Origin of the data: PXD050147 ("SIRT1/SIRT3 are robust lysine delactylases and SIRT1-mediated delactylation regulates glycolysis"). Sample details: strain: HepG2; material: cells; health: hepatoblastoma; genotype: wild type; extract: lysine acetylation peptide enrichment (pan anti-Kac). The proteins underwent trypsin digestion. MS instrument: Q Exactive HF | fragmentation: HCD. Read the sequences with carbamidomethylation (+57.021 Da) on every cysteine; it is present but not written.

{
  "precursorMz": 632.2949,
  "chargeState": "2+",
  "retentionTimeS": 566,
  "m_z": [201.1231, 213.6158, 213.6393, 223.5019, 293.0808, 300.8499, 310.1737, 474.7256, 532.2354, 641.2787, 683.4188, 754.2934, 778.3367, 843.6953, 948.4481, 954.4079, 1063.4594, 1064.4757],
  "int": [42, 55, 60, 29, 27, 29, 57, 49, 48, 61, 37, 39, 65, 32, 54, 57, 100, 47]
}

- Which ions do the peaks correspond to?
  201.1231 [b2] | 310.1737 [y2] | 474.7256 [y7^2] | 532.2354 [y8^2] | 641.2787 [y5] | 778.3367 [y6] | 948.4481 [y7] | 954.4079 [b8] | 1063.4594 [y8]

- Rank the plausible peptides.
    TVDK[+42.0106]HSDEYK	0.99